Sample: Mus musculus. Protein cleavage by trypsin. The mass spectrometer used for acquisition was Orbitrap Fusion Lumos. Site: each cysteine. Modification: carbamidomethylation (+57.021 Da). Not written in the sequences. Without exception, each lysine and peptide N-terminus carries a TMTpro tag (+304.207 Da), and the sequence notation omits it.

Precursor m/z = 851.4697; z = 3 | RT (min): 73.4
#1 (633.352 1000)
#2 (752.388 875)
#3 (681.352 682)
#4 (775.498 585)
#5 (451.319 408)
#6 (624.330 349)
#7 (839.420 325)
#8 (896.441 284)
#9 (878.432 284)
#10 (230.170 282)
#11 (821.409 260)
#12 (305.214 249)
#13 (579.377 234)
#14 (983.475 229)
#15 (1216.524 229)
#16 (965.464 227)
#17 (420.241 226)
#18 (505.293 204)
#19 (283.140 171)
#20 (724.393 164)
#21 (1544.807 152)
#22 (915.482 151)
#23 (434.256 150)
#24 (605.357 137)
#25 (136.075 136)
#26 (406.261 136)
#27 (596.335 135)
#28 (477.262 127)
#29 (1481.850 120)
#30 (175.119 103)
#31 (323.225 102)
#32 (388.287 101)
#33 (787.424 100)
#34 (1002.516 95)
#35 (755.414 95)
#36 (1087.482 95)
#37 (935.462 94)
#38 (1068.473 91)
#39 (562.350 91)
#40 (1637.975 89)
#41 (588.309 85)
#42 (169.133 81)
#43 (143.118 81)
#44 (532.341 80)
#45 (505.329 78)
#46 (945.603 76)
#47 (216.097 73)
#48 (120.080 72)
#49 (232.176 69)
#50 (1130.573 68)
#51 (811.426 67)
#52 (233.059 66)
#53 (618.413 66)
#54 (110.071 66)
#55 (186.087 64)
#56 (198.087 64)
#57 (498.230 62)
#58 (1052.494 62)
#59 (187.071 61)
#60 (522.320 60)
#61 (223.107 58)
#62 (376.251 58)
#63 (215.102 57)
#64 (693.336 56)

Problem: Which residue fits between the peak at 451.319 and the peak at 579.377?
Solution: The gap comes to 128.058. The residue that fits is glutamine (Q), residue mass 128.059.

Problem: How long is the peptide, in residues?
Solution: Length: 18 residues.

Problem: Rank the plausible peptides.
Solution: EAQPGQSQVSYQGLPVQK, 0.99

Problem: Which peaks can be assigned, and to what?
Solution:
136.075	Y immonium
283.140	QPG internal
305.214	whole tag
406.261	a1
434.256	b1
451.319	y1
498.230	PGQSQ internal
505.293	b2
562.350	y2-NH3
579.377	y2
605.357	a3
633.352	b3
775.498	y4
787.424	b5
915.482	b6
945.603	y6
1002.516	b7
1130.573	b8

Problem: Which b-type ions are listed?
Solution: b1, b2, b3, b5, b6, b7 and b8.

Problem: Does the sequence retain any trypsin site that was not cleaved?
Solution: No, none.

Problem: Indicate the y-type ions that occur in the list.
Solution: y1, y2, y4 and y6.

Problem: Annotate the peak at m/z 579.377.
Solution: Ion y2 is the peak at m/z 579.377: the last 2 residues (QK), charge 1+.